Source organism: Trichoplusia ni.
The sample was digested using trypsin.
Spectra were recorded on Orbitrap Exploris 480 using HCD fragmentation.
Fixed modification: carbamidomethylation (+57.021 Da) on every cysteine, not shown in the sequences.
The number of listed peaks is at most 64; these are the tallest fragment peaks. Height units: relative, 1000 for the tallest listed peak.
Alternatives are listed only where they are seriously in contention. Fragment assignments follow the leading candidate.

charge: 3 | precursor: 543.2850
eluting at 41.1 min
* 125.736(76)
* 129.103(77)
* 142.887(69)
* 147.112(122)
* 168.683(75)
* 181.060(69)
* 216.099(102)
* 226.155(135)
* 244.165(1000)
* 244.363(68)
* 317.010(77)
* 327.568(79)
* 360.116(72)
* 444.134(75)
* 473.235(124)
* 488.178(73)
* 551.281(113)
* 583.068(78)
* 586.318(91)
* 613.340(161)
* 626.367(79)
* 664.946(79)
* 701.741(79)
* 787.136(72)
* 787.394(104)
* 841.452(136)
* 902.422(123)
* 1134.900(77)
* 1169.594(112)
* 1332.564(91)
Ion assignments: 129.103 y1-H2O; 147.112 y1; 216.099 b2; 226.155 y2-H2O; 244.165 y2; 473.235 y4; 586.318 y5; 613.340 b5; 787.394 y7; 841.452 b7; 902.422 y8
Ranked matches:
#1 SQQRIIDNSLNDPK (confidence 99%)
Modified residues: none; Elemental formula: C67H114N22O25; Monoisotopic mass: 1626.8325 Da; Explained intensity: 59%; Backbone bonds with an ion: 8 of 13; From protein: Uncharacterized protein LOC113499402 (LOC113499402, A0A7E5W4Y8); Protein positions: 91-104; Organism: Trichoplusia ni; Observed mass: 1626.833 Da